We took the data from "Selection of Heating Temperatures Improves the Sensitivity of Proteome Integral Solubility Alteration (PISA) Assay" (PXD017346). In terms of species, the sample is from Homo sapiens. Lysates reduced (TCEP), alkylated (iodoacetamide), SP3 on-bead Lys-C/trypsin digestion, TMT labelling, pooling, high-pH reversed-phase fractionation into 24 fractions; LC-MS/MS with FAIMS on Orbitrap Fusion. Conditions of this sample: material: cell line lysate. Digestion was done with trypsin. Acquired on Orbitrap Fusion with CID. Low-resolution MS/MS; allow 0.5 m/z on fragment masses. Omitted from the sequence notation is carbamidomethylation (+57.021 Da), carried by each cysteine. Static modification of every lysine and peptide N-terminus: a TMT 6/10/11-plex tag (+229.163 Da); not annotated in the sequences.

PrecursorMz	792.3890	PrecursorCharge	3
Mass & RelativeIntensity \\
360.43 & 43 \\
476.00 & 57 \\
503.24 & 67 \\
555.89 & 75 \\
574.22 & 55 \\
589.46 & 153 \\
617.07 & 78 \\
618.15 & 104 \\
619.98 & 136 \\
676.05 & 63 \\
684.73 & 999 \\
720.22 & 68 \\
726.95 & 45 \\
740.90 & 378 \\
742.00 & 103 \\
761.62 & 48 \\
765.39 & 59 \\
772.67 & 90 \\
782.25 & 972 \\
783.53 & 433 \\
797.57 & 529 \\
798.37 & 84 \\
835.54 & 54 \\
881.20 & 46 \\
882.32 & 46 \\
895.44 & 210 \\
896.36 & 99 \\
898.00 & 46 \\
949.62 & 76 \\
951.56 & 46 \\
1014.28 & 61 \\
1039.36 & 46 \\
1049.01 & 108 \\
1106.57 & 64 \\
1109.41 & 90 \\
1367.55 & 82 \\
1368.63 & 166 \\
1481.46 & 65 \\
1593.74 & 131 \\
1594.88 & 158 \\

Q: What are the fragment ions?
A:
y(6) 782.25
y(7) 895.44
b(2) 476.00
b(3) 589.46
b(4) 720.22
b(5) 835.54
b(6) 949.62
b(7) 1109.41
b(8)++ 619.98
b(9) 1367.55
b(9)++ 684.73
b(10)++ 740.90
b(11) 1593.74
b(11)++ 797.57
b(15)++ 1049.01
y(6)-NH3 765.39
b(15)-H2O++ 1039.36
y(7) isotope 896.36
b(11) isotope 1594.88

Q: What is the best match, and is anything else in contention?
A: VFIMDNCEELIPEYLNF - 99%